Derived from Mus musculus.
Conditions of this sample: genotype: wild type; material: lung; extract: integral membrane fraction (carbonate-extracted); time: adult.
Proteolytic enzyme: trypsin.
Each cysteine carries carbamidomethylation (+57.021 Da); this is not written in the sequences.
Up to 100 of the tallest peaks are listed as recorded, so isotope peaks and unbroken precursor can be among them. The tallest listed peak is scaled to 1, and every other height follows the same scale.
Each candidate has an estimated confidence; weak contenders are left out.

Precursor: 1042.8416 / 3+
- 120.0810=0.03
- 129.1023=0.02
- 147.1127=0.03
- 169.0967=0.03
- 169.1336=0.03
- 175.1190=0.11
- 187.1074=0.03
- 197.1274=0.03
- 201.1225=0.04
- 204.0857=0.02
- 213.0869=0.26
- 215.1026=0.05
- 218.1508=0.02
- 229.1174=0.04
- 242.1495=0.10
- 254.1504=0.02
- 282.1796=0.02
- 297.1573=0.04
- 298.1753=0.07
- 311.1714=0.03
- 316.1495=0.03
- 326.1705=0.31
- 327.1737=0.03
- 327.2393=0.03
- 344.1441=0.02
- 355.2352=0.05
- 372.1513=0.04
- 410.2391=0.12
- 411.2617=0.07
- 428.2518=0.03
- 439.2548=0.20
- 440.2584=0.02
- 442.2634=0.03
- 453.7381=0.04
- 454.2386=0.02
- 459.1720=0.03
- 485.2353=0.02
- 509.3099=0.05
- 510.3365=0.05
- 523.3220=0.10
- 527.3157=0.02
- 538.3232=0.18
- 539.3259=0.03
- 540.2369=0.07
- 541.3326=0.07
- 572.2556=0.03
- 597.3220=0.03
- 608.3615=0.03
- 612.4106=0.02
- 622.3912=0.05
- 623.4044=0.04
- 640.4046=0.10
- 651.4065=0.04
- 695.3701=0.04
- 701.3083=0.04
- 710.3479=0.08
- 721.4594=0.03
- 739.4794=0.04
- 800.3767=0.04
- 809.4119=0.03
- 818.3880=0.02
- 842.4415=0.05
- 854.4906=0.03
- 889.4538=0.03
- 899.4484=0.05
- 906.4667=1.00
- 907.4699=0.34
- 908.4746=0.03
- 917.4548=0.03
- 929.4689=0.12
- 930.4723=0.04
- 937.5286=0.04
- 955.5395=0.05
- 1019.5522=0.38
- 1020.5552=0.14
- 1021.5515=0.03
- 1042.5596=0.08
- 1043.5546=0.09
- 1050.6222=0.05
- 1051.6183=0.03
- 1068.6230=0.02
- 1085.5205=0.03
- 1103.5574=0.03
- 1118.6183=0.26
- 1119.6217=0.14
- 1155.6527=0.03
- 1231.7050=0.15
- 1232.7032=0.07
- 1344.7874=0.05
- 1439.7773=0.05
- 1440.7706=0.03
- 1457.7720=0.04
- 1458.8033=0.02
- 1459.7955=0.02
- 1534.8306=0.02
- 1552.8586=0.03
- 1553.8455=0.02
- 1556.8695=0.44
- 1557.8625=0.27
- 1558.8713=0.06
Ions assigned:
120.08,immonium F
129.10,y1-H2O
147.11,y1
187.11,a2
201.12,y2-NH3
215.10,b2
218.15,y2
316.15,b3
428.25,y4-NH3
597.32,b6
695.37,y6
710.35,b7-H2O
842.44,y7
929.47,y8
930.47,y8 iso1
1155.65,y10
Assignment: DVTPAIMEDDELALDLDDLLSFSYQVAK
Probability correct: 90%
Modifications: none
Bonds covered: 9 of 27
From protein: Mast/stem cell growth factor receptor Kit (Kit, P05532)
Protein positions: 753-780
Organism: Mus musculus
Apparently also in the isolation window: AGLLSVVVDTLSSNTIPDILVIPVGISYDR (3+, m/z 1042.92): y1 175.12, b3 242.15, b4 355.24, b5 442.26, y4 540.24, b6 541.33, b7 640.40, y7 809.41, y8 906.47, b10 955.54, y9 1019.55, b11 1068.62, y10 1118.62, y11 1231.71, y12 1344.79, y14 1556.87